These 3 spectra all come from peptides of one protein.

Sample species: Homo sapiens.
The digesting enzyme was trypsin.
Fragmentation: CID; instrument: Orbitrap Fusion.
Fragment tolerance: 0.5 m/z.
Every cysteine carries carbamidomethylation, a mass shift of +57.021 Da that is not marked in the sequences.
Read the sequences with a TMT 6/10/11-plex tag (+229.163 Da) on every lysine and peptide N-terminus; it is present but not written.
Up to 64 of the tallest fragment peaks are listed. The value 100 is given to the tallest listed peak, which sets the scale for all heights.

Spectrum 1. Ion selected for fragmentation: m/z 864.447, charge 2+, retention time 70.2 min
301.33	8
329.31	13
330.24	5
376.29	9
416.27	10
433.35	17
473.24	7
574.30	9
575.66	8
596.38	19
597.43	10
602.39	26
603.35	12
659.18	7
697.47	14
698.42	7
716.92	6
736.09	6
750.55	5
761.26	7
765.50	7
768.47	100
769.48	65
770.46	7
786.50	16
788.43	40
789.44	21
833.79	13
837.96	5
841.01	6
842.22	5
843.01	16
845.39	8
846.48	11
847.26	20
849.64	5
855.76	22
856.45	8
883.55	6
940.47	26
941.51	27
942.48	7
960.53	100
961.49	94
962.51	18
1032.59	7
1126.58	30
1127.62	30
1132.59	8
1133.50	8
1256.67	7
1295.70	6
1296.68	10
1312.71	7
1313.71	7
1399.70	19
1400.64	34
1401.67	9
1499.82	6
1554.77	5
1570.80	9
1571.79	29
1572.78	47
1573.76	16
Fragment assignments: y1 at 376.29; y2 at 433.35; y3 at 596.38; y4 at 697.47; y5 at 768.47; y6 at 883.55; y7 at 940.47; y9 at 1126.58; y11 at 1312.71; y12 at 1399.70; b1 at 329.31; b2 at 416.27; b3 at 473.24; b4 at 602.39; b6 at 788.43; b7 at 845.39; b8 at 960.53; b10 at 1132.59; y5-H2O at 750.55; a1 at 301.33; a4 at 574.30; prec-H2O++ at 855.76; b4 isotope at 603.35; y4 isotope at 698.42; b6 isotope at 789.44
Rank 1: VSGEGEGDATYGK
Probability: 99%

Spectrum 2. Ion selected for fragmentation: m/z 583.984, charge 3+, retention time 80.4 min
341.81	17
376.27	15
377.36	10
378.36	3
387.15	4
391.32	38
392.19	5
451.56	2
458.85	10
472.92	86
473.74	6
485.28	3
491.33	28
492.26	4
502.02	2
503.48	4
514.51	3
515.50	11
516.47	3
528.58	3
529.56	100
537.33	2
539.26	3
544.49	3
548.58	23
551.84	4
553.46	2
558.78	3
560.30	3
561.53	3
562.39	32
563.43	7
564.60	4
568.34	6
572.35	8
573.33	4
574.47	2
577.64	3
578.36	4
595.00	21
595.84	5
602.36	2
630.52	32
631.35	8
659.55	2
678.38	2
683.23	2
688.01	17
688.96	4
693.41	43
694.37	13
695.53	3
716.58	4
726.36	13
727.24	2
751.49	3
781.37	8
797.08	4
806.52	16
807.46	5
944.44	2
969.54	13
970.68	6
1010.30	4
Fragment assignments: y1 at 376.27; y2 at 491.33; y3 at 562.39; y4 at 693.41; y5 at 806.52; y6 at 969.54; y6++ at 485.28; b3 at 568.34; b4++ at 341.81; b5 at 781.37; b5++ at 391.32; b6 at 944.44; b6++ at 472.92; b7++ at 529.56; b8++ at 595.00; b9++ at 630.52; b10++ at 688.01; y2 isotope at 492.26; y3 isotope at 563.43; y4 isotope at 694.37; y5 isotope at 807.46; y6 isotope at 970.68
Rank 1: NSHNVYIMADK
Probability: 99%

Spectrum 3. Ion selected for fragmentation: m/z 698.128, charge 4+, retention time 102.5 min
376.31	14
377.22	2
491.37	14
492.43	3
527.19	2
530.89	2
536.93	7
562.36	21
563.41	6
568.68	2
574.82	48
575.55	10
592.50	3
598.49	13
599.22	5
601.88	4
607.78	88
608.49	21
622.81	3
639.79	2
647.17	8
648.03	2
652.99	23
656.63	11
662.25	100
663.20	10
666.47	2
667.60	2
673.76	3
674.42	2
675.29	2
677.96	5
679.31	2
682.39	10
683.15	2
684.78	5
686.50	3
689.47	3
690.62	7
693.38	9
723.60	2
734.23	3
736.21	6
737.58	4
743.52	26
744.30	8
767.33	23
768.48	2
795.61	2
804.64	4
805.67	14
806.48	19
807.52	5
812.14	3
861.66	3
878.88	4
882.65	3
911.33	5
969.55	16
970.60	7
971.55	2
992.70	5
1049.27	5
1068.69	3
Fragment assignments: y1 at 376.31; y2 at 491.37; y3 at 562.36; y4 at 693.38; y5 at 806.48; y6 at 969.55; y7 at 1068.69; b10+++ at 574.82; b11+++ at 607.78; b12+++ at 662.25; b14+++ at 743.52; b15+++ at 767.33; b16+++ at 805.67; y1 isotope at 377.22; y2 isotope at 492.43; y3 isotope at 563.41; y5 isotope at 807.52; y6 isotope at 970.60
Rank 1: KLEYNYNSHNVYIMADK
Probability: 99%

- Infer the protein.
  Green fluorescent protein (GFP, P42212, Aequorea victoria).

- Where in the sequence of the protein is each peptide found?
  VSGEGEGDATYGK (29-41), KLEYNYNSHNVYIMADK (140-156), NSHNVYIMADK (146-156).

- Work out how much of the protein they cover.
  Sequence coverage: 30/238 residues, 13%.